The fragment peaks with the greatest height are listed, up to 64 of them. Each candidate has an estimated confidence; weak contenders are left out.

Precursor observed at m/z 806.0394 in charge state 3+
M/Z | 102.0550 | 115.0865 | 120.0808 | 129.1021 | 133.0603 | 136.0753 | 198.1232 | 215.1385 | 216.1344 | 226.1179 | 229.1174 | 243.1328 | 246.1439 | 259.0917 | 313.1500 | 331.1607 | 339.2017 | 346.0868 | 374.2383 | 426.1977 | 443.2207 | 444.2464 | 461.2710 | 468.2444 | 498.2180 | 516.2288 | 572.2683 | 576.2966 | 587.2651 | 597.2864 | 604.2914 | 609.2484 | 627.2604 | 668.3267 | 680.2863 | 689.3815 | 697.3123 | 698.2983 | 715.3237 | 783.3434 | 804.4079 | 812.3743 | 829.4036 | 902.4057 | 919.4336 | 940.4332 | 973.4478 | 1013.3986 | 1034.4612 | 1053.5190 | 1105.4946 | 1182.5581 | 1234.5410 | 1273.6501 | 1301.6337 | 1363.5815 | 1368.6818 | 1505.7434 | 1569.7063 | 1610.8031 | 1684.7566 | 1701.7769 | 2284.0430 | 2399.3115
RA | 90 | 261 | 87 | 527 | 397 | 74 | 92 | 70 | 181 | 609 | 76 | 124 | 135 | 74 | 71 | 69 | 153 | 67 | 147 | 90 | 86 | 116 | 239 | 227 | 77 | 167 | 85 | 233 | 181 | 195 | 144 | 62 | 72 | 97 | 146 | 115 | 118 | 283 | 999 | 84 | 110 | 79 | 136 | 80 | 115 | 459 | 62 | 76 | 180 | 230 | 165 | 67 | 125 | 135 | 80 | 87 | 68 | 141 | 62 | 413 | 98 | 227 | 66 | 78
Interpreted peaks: y1+ 133.0603 | y2+ 246.1439 | y3+ 374.2383 | y4+ 461.2710 | y5+ 576.2966 | y6+ 689.3815 | y7+ 804.4079 | y8+ 919.4336 | y9+ 1034.4612 | y10+ 1105.4946 | y11+ 1234.5410 | y12+ 1363.5815 | y15+ 1701.7769 | b4+ 516.2288 | b5+ 587.2651 | b6+ 715.3237 | b7+ 812.3743 | b8+ 940.4332 | b9+ 1053.5190 | b10+ 1182.5581 | b20+ 2284.0430 | y2-NH3+ 229.1174 | y4-NH3+ 444.2464 | y8-NH3+ 902.4057 | y15-NH3+ 1684.7566 | b4-H2O+ 498.2180 | b6-H2O+ 697.3123 | b6-NH3+ 698.2983 | int. QP-CO 198.1232 | int. LE-CO 215.1385 | int. SK 216.1344 | int. QP 226.1179 | int. LE 243.1328 | int. EE 259.0917 | int. DSK-H2O 313.1500 | int. DSK 331.1607 | int. PQL 339.2017 | int. DDD 346.0868 | int. KDAQ 443.2207 | int. PQLE 468.2444 | int. PQLEE 597.2864 | int. PQLEEA 668.3267 | immonium E 102.0550
Likeliest peptide: (+42.01)-TEKDAQPQLEEADDDLDSKLN, probability 99%
PTMs: acetylation on the N-terminus; Formula: C99H158N26O44; Precursor error: +1.6 ppm; Share of listed intensity explained: 72%; Cleavages seen: 17 of 20; Protein: Rho GDP-dissociation inhibitor 2 (Arhgdib, Q61599); Measured neutral mass: 2415.096 Da

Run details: The origin of the sample is Mus musculus. Sample conditions: extract: 80% acetonitrile supernatant, HLB solid phase extraction, reduced and alkylated peptides. Digestion enzyme: none used. Run on Q Exactive.